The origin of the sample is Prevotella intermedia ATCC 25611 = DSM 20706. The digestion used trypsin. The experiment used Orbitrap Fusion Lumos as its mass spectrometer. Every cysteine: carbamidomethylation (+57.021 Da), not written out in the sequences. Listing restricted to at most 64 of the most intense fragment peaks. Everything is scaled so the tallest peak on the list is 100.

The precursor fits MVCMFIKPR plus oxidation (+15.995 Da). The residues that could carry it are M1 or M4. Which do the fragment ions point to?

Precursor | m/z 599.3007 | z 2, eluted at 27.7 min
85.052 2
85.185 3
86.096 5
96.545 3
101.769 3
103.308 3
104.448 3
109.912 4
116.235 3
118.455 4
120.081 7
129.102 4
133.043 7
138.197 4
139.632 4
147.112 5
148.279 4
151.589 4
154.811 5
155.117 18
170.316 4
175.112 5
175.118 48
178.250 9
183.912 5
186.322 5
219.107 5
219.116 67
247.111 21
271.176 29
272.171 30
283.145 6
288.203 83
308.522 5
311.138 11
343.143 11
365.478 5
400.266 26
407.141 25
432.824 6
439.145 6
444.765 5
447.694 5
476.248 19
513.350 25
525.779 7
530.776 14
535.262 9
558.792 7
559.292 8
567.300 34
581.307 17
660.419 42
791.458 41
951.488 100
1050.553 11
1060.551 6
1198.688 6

Assigned site M1: M[+15.9949]VCMFIKPR. M1, not M4, is consistent with b3 at 407.141, y6 at 791.458 and y7 at 951.488.

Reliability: 0.99
Annotated peaks: 175.12 is y1 | 272.17 is y2 | 400.27 is y3 | 513.35 is y4 | 660.42 is y5 | 791.46 is y6 | 951.49 is y7 | 476.25 is y7^2 | 1050.55 is y8 | 525.78 is y8^2 | 247.11 is b2 | 407.14 is b3 | 343.14 is b3-CH4SO | 219.12 is a2 | 567.30 is precursor-CH4SO^2 | 439.15 is internal CMF | 86.10 is imm(L/I) | 120.08 is imm(F) | 133.04 is imm(C(cam))